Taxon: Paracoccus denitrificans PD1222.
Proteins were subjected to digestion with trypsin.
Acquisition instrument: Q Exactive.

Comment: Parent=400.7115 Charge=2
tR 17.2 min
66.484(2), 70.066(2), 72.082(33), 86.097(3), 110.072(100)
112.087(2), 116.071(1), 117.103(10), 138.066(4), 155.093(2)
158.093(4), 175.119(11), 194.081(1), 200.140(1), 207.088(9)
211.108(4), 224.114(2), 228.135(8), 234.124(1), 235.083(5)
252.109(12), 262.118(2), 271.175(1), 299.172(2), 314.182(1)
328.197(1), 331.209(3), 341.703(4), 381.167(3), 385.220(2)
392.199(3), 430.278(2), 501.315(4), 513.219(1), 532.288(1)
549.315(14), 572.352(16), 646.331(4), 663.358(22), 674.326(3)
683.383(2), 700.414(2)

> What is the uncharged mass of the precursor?
By the relation M = (m/z − 1.00728) × 2, M is 799.408 Da.

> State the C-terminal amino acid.
Arginine, i.e. R.

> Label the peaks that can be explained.
175.119 -> y_1; 549.315 -> y_5; 663.358 -> y_6; 252.109 -> b_2; 513.219 -> b_5; 158.093 -> y_1-17; 271.175 -> y_2-17; 328.197 -> y_3-17; 385.220 -> y_4-17; 532.288 -> y_5-17; 646.331 -> y_6-17; 235.083 -> b_2-17; 381.167 -> b_3-18; 224.114 -> a_2; 392.199 -> p-17^2; 234.124 -> int(NF-28); 262.118 -> int(NF); 86.097 -> L/I immonium; 110.072 -> H immonium; 112.087 -> R-17 immonium

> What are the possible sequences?
HNFGGLR, secure, 99%
Probable co-eluting peptide: VQAAVGVR, 2+, precursor 400.24. Ions: 228.135 -> b_2; 299.172 -> b_3; 331.209 -> y_3; 430.278 -> y_4; 501.315 -> y_5; 572.352 -> y_6; 700.414 -> y_7